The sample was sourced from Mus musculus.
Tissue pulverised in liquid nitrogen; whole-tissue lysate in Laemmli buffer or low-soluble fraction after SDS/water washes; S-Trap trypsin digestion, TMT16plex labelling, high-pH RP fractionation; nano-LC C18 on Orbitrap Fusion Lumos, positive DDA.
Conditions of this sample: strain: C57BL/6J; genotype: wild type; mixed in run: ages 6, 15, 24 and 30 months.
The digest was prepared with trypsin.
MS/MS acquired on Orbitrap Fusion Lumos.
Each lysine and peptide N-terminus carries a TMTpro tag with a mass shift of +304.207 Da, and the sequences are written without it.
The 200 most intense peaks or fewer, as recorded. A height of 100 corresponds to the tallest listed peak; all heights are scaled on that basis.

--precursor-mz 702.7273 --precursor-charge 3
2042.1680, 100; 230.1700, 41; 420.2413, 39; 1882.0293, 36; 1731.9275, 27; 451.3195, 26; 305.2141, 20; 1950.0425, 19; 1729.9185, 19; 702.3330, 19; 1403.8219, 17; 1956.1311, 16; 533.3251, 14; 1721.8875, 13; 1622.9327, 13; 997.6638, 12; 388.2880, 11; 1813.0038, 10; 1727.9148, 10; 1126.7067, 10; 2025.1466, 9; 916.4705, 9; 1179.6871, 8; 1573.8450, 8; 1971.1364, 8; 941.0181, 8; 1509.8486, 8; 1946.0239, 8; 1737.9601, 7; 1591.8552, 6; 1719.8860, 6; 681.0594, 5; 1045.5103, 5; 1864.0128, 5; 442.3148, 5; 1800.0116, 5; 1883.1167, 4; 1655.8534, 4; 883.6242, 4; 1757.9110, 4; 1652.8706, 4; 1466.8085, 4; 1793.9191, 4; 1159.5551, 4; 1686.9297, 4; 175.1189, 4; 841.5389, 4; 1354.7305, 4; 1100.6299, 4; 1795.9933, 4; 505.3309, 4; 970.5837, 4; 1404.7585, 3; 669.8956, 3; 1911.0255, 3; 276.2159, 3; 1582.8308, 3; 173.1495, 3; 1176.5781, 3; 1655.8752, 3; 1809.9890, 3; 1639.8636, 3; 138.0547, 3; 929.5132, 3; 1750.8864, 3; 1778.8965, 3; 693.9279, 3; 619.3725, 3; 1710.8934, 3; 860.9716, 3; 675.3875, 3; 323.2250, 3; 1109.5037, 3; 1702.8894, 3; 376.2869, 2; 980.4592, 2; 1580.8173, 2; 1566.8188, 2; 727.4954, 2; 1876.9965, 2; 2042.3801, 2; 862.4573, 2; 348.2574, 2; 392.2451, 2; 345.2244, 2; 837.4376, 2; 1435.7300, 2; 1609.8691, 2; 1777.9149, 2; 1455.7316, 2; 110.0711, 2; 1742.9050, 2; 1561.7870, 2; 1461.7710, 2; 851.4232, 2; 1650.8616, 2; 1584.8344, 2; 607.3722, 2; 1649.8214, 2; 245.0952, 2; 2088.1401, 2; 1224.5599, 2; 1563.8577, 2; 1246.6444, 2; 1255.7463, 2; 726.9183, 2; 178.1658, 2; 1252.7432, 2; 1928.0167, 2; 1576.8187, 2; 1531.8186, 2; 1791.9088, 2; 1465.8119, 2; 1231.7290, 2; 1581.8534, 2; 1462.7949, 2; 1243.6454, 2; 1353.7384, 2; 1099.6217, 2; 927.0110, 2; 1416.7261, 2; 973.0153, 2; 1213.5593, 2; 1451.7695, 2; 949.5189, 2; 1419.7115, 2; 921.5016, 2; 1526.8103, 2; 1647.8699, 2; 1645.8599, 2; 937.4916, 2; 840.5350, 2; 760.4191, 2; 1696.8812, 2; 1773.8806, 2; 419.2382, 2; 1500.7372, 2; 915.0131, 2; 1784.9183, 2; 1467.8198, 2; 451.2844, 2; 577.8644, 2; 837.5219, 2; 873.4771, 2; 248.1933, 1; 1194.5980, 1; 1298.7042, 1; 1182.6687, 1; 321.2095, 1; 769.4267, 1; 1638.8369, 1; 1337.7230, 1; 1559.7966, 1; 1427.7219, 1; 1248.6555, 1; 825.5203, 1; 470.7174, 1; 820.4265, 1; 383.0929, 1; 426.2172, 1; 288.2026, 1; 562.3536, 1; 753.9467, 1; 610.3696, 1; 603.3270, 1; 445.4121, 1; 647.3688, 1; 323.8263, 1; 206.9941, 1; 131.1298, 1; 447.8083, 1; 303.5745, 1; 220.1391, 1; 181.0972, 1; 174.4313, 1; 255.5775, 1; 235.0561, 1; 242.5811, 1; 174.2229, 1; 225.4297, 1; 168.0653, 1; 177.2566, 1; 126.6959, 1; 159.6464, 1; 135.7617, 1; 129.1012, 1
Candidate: DLGNM[Oxidation]EENKK
Match probability: 99%
PTMs: oxidation on M5
Calculated monoisotopic mass: 2105.1608 Da
Mass error: -0.4 ppm
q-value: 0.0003
Protein match: CD166 antigen (Alcam, Q61490)
Protein positions: 564-573
Observed mass: 2105.160 Da
Fragment annotation:
451.3195,y1
883.6242,y2
442.3148,y2^2
997.6638,y3
1126.7067,y4
1255.7463,y5
1573.8450,y8
1686.9297,y9
420.2413,b1
533.3251,b2
851.4232,b5
980.4592,b6
1109.5037,b7
1655.8534,b9
619.3725,y5-H2O^2
1509.8486,y8-CH4SO
1622.9327,y9-CH4SO
916.4705,b6-CH4SO
1045.5103,b7-CH4SO
1159.5551,b8-CH4SO
1591.8552,b9-CH4SO
1638.8369,b9-NH3
392.2451,a1
505.3309,a2
562.3536,a3
305.2141,tag ion